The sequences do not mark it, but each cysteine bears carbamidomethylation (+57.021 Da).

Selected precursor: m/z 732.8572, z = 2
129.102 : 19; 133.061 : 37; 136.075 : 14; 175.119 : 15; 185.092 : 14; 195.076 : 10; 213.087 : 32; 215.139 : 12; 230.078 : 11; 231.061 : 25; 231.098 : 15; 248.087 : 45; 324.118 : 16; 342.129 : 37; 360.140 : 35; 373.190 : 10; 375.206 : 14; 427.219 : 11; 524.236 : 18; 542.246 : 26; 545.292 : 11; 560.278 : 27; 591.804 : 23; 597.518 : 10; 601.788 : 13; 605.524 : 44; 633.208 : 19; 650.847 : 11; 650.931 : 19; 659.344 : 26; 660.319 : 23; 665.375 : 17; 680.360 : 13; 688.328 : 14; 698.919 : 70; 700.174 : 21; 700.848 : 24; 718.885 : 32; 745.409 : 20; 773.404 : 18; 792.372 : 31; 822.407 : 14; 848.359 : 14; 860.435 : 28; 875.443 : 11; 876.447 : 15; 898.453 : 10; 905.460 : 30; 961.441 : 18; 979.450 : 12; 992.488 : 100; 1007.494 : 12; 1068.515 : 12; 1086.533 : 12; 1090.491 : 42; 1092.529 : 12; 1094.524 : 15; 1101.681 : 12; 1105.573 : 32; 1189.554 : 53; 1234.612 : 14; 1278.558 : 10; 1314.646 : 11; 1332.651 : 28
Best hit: ETEISLKDSTLDN
Confidence: 99%
Modified residues: none
Molecular formula: C60H101N15O27
Explained intensity: 37%
Backbone bonds with an ion: 7 of 12
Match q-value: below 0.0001
Source protein: PC4 and SFRS1-interacting protein (PSIP1, O75475)
Protein positions: 518-530
Species: Homo sapiens
Stretches of unproven order: E1-T2, K7-L11
Annotation: y1 (133.06), y2 (248.09), y7 (792.37), y8 (905.46), y9 (992.49), y10 (1105.57), y11 (1234.61), b2 (231.10), b3 (360.14), b12 (1332.65), y2-H2O (230.08), y2-NH3 (231.06), b2-H2O (213.09), b3-H2O (342.13), b5-H2O (542.25), b8-H2O (898.45), b10-H2O (1086.53), b12-H2O (1314.65)
Looks chimeric with: M(ox)KVELCSFSGYK (2+), giving b3 (375.21), y6 (688.33), y7 (848.36), y8 (961.44), y9 (1090.49), y10 (1189.55)

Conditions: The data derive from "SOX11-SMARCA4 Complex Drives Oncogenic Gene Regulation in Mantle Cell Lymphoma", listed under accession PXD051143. This one is from Homo sapiens. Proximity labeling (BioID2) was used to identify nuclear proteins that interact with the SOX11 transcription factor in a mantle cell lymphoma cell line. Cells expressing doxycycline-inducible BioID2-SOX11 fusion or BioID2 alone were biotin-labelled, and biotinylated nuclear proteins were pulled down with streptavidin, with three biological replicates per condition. Enzymatic digestion was performed using trypsin. Fragmentation: HCD; instrument: Orbitrap Fusion Lumos.